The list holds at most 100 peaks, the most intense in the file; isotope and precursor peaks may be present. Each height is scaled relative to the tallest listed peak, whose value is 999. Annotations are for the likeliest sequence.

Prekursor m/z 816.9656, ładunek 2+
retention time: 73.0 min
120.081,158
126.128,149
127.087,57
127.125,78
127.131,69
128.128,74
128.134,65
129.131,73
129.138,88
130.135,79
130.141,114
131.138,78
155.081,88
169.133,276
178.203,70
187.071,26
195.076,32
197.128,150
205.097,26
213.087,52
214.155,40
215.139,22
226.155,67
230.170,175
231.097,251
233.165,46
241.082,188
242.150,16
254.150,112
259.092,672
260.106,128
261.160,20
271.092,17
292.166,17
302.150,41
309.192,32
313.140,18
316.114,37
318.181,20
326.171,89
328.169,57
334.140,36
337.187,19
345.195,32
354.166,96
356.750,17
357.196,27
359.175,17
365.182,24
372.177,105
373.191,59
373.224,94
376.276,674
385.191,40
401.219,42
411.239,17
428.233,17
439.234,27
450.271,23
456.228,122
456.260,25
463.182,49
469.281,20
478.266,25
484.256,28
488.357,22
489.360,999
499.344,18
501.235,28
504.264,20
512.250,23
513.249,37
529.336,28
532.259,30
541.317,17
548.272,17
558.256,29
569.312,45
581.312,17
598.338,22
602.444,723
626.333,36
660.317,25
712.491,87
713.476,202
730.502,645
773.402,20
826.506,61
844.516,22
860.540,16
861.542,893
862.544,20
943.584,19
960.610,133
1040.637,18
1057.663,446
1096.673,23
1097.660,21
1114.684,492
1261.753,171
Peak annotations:
ion	m/z
y1 +K[TMT6plex]	376.276
y2 +L	489.360
y3 +I	602.444
y4 +Q	730.502
y5 +M	861.542
y6 +V	960.610
y7 +P	1057.663
y7++	529.336
y8 +G	1114.684
y9 +F	1261.753
b2 +EE	259.092
b3 +I	372.177
y4-H2O	712.491
y4-NH3	713.476
y5-NH3	844.516
y6-NH3	943.584
y7-NH3	1040.637
y8-NH3	1097.660
b2-H2O	241.082
b3-H2O	354.166
b4-H2O	501.235
b5-H2O	558.256
a2	231.097
internal GP-CO	127.087
internal GP	155.081
internal PV-CO	169.133
internal PV	197.128
internal FG	205.097
internal QI-CO	214.155
internal IF-CO	233.165
internal QI	242.150
internal GPV	254.150
internal MQ	260.106
internal IF	261.160
internal FGP	302.150
internal IFG	318.181
internal PVM	328.169
internal VMQ	359.175
internal MQI	373.191
internal GPVM	385.191
internal FGPV	401.219
internal PVMQ	456.228
internal PVMQI	569.312
immonium F	120.081
whole tag	230.170
reporter ion	126.128
reporter ion	127.125
reporter ion	127.131
reporter ion	128.128
reporter ion	128.134
reporter ion	129.131
reporter ion	129.138
reporter ion	130.135
reporter ion	130.141
reporter ion	131.138
y5 M+1	862.544
Assignment: EEIFGPVMQILK[TMT6plex]
Match confidence: 99%
Not ruled out: none
Elemental formula: C73[13C]4H126N15[15N]O20S | Precursor error: +0.4 ppm | Matched intensity: 88% | Protein match: Aldehyde dehydrogenase, mitochondrial (Aldh2, P47738) | Protein positions: 417-428 | Organism: Mus musculus | Observed mass: 1631.917 Da

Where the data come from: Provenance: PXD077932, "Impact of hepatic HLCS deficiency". The sample derives from Mus musculus. Sample conditions: run type: fraction series; material: liver; genotype: Hlcs floxed; time: 24 h fasted; tmt mix: eGFP-injected control and iCre-injected Hlcs liver knockout; fraction: 6. Digested with trypsin. Instrument used: Orbitrap Fusion Lumos. Fragmentation used: HCD.